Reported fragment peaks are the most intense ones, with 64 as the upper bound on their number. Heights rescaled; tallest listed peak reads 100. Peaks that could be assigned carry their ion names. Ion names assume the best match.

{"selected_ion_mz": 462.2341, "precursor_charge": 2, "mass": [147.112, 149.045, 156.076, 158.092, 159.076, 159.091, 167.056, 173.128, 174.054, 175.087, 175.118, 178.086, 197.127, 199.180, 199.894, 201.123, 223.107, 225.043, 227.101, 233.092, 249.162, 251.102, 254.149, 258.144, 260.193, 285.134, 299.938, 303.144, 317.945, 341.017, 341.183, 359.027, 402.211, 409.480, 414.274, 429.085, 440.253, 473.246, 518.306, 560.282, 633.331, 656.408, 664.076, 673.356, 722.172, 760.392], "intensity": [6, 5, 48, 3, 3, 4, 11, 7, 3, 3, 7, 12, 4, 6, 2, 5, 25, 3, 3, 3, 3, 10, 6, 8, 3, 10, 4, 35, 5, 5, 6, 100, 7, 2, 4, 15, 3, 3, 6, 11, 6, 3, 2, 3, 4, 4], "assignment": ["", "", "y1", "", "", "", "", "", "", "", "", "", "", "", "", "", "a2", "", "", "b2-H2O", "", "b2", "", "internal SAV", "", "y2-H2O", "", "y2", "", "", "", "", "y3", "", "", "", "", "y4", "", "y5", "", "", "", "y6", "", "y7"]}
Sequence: YSLSAVFH, 0.99
Modified residues: none
Mass error: -1.3 ppm
Matched intensity: 39%
Bonds covered: 7 of 7
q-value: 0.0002
Taxon: Homo sapiens
Precursor neutral mass: 922.454 Da
Specificity: one end was not made by the enzyme
Residues whose order the peaks leave open: none

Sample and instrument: This one is from Homo sapiens. The study tests a T2A self-cleaving peptide and a non-cleavable mutant as matched controls for TurboID proximity labeling, so that the protein of interest is present in both experimental and control setups. It is applied to find interactors of the glucocorticoid receptor and the SARS-CoV-2 nucleocapsid and NSP7 proteins in doxycycline-inducible human cells. Digest: trypsin. Spectrometer: Q Exactive HF. Charge deconvolution was applied to those fragments whose charge was readable.